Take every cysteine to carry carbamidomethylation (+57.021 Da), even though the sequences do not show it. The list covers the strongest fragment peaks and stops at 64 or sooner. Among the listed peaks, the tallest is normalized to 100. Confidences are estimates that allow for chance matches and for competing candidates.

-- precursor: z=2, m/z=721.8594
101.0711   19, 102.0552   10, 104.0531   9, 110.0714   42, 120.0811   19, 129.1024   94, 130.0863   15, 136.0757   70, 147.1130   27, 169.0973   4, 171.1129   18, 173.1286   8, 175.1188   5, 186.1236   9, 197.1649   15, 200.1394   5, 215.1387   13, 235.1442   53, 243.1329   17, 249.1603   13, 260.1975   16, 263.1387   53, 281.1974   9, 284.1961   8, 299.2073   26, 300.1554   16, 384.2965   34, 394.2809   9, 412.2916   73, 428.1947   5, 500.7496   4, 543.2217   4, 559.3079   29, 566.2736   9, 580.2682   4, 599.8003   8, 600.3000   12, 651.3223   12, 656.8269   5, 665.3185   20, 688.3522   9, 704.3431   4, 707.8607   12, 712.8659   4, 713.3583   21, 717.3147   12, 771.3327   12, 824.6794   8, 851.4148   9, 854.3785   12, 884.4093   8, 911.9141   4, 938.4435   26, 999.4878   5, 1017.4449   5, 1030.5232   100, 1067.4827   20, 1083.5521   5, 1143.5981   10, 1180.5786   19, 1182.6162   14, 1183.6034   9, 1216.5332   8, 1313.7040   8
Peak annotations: y1-H2O = 129.1024 | Y immonium = 136.0757 | a2 = 235.1442 | b2 = 263.1387 | y5 = 559.3079 | y1 = 147.1130 | y8 = 938.4435 | y9 = 1067.4827 | y10 = 1180.5786 | y1-NH3 = 130.0863 | E immonium = 102.0552 | y7 = 851.4148 | y6 = 688.3522 | b7 = 884.4093
Interpretation: VYIESYEPDVTK
Confidence: almost certain, 99%
Mods: none
Molecular formula: C66H99N13O23
Matched intensity: 38%
Cleavages seen: 7 of 11
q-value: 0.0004
Protein match: phosphoglucomutase (alpha-D-glucose-1,6-bisphosphate-dependent) (NEMVEDRAFT_v1g235307, A7SDH5)
Organism: Nematostella vectensis
Order not shown by the fragments: V1-Y2, P8-T11

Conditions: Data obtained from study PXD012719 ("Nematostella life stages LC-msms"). Species of origin: Nematostella vectensis. The digest was prepared with trypsin. Peptides were fragmented with HCD and the spectra were recorded on Q Exactive.